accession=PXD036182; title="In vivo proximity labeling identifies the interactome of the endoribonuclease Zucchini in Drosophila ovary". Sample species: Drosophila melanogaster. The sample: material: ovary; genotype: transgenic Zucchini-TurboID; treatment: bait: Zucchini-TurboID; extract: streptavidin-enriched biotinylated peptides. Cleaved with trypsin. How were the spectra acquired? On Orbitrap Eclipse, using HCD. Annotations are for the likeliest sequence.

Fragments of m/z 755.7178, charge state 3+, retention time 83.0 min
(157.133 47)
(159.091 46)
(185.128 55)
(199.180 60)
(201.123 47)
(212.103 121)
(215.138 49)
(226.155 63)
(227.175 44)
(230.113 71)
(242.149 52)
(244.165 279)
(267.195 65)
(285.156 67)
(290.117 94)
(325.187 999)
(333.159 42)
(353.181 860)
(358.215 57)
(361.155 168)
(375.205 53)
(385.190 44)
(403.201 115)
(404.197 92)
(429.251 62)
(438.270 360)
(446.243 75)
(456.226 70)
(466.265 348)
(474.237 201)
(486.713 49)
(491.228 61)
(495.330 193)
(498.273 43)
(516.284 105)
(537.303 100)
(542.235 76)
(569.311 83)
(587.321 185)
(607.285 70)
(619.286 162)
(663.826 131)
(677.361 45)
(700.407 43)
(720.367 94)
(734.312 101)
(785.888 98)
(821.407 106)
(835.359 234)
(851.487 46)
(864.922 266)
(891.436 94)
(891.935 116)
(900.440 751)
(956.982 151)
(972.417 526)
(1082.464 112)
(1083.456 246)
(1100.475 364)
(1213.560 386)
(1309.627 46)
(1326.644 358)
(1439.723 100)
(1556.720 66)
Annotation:
244.165  y2+ +PK
404.197  y3+ +C[+57.0215]
491.228  y4+ +S
619.286  y5+ +Q
734.312  y6+ +D
835.359  y7+ +T
972.417  y8+ +H
486.713  y8++
1100.475  y9+ +Q
1213.560  y10+ +I
607.285  y10++
1326.644  y11+ +L
663.826  y11++
1439.723  y12+ +I
720.367  y12++
785.888  y13++ +M
821.407  y14++ +A
864.922  y15++ +S
900.440  y16++ +A
956.982  y17++ +I
353.181  b4+
466.265  b5+ +I
537.303  b6+ +A
226.155  y2-H2O+
1082.464  y9-H2O+
1083.456  y9-NH3+
1309.627  y11-NH3+
891.436  y16-H2O++
891.935  y16-NH3++
677.361  b8-H2O+
212.103  a3+
325.187  a4+
438.270  a5+
157.133  internal AL-CO
185.128  internal AL
199.180  internal LI-CO
227.175  internal LI
230.113  internal ASA
242.149  internal IQ
290.117  internal SAM
358.215  internal MIL
361.155  internal ASAM
403.201  internal SAMI
429.251  internal AMIL
Top hit: [-17.0265]-QGALIASAMILIQHTDQSC[+57.0215]PK (almost certain)
Calculated mass: 2264.1293 Da
Share of listed intensity explained: 84%
Bonds covered: 16 of 20
Residues whose order the peaks leave open: Q1-L4, P20-K21